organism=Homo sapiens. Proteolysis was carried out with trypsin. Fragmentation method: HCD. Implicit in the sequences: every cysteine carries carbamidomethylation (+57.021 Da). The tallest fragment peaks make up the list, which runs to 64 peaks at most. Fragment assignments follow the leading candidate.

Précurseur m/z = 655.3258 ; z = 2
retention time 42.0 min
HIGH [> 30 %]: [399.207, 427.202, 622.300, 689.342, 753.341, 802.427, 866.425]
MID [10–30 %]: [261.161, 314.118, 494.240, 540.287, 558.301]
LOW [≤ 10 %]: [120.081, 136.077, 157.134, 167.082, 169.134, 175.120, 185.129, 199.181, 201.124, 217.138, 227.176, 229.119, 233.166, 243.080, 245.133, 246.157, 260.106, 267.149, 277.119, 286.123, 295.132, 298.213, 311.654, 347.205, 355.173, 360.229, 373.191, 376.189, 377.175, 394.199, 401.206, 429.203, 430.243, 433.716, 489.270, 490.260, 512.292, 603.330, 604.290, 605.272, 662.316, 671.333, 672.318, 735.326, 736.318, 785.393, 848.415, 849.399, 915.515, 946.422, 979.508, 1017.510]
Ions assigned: 175.120 -> y1 +R, 246.157 -> y2 +A, 347.205 -> y3 +T, 494.240 -> y4 +M[Oxidation], 622.300 -> y5 +Q, 311.654 -> y5(2+), 753.341 -> y6 +M, 377.175 -> y6(2+), 866.425 -> y7 +L, 433.716 -> y7(2+), 979.508 -> y8 +L, 490.260 -> y8(2+), 260.106 -> b2 +QM, 430.243 -> y4-64, 558.301 -> y5-64, 604.290 -> y5-18, 605.272 -> y5-17, 689.342 -> y6-64, 735.326 -> y6-18, 736.318 -> y6-17, 802.427 -> y7-64, 848.415 -> y7-18, 849.399 -> y7-17, 915.515 -> y8-64, 243.080 -> b2-17, 314.118 -> b3-17, 427.202 -> b4-17, 540.287 -> b5-17, 671.333 -> b6-17, 946.422 -> b8-17, 157.134 -> internal-AL-28, 185.129 -> internal-AL, 199.181 -> internal-LL-28, 217.138 -> internal-LM-28, 227.176 -> internal-LL, 245.133 -> internal-LM, 298.213 -> internal-ALL, 373.191 -> internal-LMQ
Proposed sequence: QMALLMQM[Oxidation]TAR (firm)
Chemical formula: C53H96N16O16S3; Precursor error: +1.4 ppm; Organism: Homo sapiens; Precursor neutral mass: 1308.637 Da